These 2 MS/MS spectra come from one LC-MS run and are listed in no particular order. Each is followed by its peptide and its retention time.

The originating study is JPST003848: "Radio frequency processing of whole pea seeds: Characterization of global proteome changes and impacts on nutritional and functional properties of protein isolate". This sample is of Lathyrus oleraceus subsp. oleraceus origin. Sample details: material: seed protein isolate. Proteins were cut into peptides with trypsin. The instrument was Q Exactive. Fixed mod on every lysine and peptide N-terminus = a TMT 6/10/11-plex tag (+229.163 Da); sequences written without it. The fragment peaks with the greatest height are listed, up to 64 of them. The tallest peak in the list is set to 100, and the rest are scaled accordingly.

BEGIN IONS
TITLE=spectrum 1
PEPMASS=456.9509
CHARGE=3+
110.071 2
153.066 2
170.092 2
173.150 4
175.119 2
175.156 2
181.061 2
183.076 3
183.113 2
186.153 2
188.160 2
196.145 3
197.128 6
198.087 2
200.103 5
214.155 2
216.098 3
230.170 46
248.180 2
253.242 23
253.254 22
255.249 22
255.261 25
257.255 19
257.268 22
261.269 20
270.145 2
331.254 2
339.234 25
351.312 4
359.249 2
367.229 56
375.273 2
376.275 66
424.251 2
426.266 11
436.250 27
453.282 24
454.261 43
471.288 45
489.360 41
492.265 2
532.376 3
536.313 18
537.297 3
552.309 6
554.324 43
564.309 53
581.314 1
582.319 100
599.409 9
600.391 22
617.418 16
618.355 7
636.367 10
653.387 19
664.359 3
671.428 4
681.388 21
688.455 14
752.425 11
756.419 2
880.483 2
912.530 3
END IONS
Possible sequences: {"HSQVAQIK": "firm"}
Fragment annotation: b3+ 582.319, y1+ 376.275, b1+ 367.229, b3-H2O+ 564.309, intact tag 230.170, b2+ 454.261, a3+ 554.324, y2+ 489.360, b2-H2O+ 436.250, a1+ 339.234, y3-NH3+ 600.391, b4+ 681.388, y3+ 617.418, y4+ 688.455, b5+ 752.425, a2+ 426.266, y3-H2O+ 599.409, int. AQ 200.103, y4-NH3+ 671.428, int. SQ 216.098, b4-NH3+ 664.359, b6+ 880.483, int. SQ-H2O 198.087, y1-NH3+ 359.249, imm. H 110.071
Recorded at 24.5 min

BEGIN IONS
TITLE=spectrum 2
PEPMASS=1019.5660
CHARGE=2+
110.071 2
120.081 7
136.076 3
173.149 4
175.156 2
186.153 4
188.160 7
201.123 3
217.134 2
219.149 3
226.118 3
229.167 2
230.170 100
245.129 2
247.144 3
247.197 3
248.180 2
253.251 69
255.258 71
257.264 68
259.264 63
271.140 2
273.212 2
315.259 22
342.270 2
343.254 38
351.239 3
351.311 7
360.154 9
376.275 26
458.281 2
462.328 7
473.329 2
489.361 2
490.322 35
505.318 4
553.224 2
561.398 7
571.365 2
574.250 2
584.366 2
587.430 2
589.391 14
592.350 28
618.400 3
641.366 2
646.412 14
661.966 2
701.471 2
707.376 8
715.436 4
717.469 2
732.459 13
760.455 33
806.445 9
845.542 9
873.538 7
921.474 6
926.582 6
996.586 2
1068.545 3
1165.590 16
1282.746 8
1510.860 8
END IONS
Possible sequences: {"IFVGNLPFDVDSEK": "firm"}
Fragment annotation: intact tag 230.170, b1+ 343.254, b2+ 490.322, b5+ 760.455, y3+ 592.350, y1+ 376.275, a1+ 315.259, y8+ 1165.590, b3+ 589.391, b4+ 646.412, a5+ 732.459, a6+ 845.542, y5+ 806.445, int. PFD 360.154, y4+ 707.376, imm. F 120.081, a3+ 561.398, b6+ 873.538, a2+ 462.328, y6+ 921.474, y2+ 505.318, y7+ 1068.545, int. PFDVD 574.250, int. VGN 271.140
Recorded at 80.4 min